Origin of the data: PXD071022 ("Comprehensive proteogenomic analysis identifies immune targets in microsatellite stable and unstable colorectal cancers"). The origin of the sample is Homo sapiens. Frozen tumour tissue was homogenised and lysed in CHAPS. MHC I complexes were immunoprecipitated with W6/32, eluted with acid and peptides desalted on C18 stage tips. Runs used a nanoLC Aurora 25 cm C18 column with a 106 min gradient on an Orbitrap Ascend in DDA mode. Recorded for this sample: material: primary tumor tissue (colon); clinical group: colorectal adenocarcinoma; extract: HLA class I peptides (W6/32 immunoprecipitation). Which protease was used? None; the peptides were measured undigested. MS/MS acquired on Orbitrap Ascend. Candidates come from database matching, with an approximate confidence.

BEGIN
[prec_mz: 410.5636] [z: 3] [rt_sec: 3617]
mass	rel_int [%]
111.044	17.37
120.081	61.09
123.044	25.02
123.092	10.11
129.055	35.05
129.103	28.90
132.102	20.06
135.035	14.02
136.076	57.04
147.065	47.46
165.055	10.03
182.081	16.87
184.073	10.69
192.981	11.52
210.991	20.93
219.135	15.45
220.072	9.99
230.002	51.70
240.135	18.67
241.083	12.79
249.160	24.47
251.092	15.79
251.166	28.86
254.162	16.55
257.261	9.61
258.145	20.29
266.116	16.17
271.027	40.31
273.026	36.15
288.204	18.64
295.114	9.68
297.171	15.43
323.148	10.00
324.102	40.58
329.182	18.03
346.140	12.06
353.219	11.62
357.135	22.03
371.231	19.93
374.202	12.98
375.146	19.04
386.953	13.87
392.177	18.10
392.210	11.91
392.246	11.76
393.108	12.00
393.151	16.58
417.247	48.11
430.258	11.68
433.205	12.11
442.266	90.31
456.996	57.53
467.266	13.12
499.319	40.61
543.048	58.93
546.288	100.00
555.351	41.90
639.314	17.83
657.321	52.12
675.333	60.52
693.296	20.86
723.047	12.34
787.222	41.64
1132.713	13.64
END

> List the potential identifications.
KELALEEERL (99%)

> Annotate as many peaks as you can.
y1 (132.102), y2 (288.204), y3 (417.247), y4 (546.288), y5 (675.333), b2 (258.145), b3 (371.231), b4 (442.266), b5 (555.351), y5-H2O (657.321), b2-H2O (240.135), b3-H2O (353.219)

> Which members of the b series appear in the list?
b2, b3, b4 and b5.

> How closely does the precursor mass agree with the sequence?
Calculated m/z: 410.5627; error: +2.2 ppm.

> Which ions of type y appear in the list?
y1, y2, y3, y4 and y5.